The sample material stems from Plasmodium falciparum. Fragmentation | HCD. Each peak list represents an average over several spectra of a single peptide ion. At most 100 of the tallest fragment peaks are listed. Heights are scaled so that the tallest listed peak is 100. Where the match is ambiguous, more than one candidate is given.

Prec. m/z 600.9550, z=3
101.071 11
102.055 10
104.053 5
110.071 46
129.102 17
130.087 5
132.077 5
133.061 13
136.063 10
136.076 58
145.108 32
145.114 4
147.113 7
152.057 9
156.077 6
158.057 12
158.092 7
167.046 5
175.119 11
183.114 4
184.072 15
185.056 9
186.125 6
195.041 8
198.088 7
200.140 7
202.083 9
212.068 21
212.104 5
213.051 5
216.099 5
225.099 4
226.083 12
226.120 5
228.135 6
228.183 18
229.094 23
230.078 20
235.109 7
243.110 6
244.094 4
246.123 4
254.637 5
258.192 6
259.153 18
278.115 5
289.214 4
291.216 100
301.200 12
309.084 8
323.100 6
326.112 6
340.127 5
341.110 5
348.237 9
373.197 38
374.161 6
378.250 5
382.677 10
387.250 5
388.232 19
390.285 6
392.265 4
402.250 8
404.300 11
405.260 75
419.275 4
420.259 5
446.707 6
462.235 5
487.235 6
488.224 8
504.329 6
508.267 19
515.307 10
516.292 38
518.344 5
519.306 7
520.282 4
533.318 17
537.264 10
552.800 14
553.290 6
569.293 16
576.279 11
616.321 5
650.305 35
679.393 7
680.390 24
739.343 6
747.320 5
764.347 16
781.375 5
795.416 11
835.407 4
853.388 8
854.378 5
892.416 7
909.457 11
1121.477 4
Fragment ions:
| m/z | ion |
|---|---|
| 101.07 | immonium Q |
| 136.08 | immonium Y |
| 145.11 | cleaved tag |
| 202.08 | internal ND-CO |
| 229.09 | internal NN |
| 230.08 | internal ND |
| 243.11 | internal NQ |
| 259.15 | b1 |
| 278.12 | internal NY |
| 291.22 | y1 |
| 373.20 | b2 |
| 387.25 | y2-H2O |
| 388.23 | y2-NH3 |
| 405.26 | y2 |
| 508.27 | a3 |
| 515.31 | y3-H2O |
| 516.29 | y3-NH3 |
| 533.32 | y3 |
| 576.28 | y8++ |
| 650.31 | b4 |
| 680.39 | y4 |
| 747.32 | b5-NH3 |
| 764.35 | b5 |
| 795.42 | y5 |
| 892.42 | b6 |
| 909.46 | y6 |
| 1121.48 | b8 |
First choice: [iTRAQ4plex]-NNYNNQNDFQNK[iTRAQ4plex]
Match confidence: 99%
Mods: an iTRAQ 4-plex tag on the N-terminus and an iTRAQ 4-plex tag on K12; Theoretical neutral mass: 1799.8431 Da; Bonds covered: 10 of 11